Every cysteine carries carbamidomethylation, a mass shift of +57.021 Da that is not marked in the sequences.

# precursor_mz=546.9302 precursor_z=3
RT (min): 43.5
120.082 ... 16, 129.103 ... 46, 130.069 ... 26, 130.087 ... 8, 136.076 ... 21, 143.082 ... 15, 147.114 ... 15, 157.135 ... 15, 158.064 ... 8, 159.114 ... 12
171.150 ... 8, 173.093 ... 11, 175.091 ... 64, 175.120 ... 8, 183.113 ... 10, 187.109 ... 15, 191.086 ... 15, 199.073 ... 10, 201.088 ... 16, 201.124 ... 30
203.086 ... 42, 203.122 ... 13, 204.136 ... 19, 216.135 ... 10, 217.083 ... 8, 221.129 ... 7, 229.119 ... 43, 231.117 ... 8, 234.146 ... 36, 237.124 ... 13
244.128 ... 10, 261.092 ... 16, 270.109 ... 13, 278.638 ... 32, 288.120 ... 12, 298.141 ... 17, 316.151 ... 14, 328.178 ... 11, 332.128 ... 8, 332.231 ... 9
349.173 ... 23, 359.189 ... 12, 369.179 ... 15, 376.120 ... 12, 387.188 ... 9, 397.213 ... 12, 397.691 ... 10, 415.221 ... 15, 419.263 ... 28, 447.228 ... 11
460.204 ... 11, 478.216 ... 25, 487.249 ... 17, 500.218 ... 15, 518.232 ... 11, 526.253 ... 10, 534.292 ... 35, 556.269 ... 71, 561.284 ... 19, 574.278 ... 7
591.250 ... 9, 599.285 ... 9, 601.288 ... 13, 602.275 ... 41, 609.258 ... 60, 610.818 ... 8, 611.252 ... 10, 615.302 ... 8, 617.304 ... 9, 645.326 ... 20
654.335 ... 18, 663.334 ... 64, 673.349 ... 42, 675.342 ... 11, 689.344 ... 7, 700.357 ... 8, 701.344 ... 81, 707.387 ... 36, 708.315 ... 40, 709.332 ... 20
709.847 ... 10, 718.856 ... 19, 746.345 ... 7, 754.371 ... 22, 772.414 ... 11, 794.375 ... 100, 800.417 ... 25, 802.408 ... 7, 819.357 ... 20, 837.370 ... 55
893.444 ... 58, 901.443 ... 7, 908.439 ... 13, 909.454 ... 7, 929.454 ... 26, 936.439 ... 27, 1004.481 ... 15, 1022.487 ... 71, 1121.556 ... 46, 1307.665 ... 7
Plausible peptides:
1) MAQ[Deamidated]SVVEVMEDSKGK [confident]
Precursor mass error: +2.9 ppm | Protein: V-type proton ATPase subunit C 2 (ATP6V1C2, Q8NEY4) | Protein's organism: Homo sapiens | Observed mass: 1637.769 Da
Fragment assignments: [(147.114, "y1 +K"), (204.136, "y2 +G"), (332.231, "y3 +K"), (419.263, "y4 +S"), (534.292, "y5 +D"), (663.334, "y6 +E"), (794.375, "y7 +M"), (397.691, "y7^2+"), (893.444, "y8 +V"), (447.228, "y8^2+"), (1022.487, "y9 +E"), (1121.556, "y10 +V"), (561.284, "y10^2+"), (610.818, "y11^2+ +V"), (1307.665, "y12 +S"), (654.335, "y12^2+"), (718.856, "y13^2+ +Q[Deamidated]"), (754.371, "y14^2+ +A"), (203.086, "b2 +MA"), (332.128, "b3 +Q[Deamidated]"), (518.232, "b5 +SV"), (617.304, "b6 +V"), (746.345, "b7 +E"), (129.103, "y1-18"), (130.087, "y1-17"), (187.109, "y2-17"), (645.326, "y6-18"), (1004.481, "y9-18"), (709.847, "y13-18^2+"), (500.218, "b5-18"), (599.285, "b6-18"), (709.332, "b13-18^2+"), (175.091, "a2"), (270.109, "int(AQ[Deamidated]S-18)"), (288.120, "int(AQ[Deamidated]S)"), (298.141, "int(Q[Deamidated]SV-18)"), (316.151, "int(Q[Deamidated]SV)"), (376.120, "int(MED)"), (387.188, "int(AQ[Deamidated]SV)"), (415.221, "int(Q[Deamidated]SVV)"), (460.204, "int(EDSK)")]

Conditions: The specimen is from Homo sapiens. The digest was prepared with trypsin. Precursors were fragmented using HCD.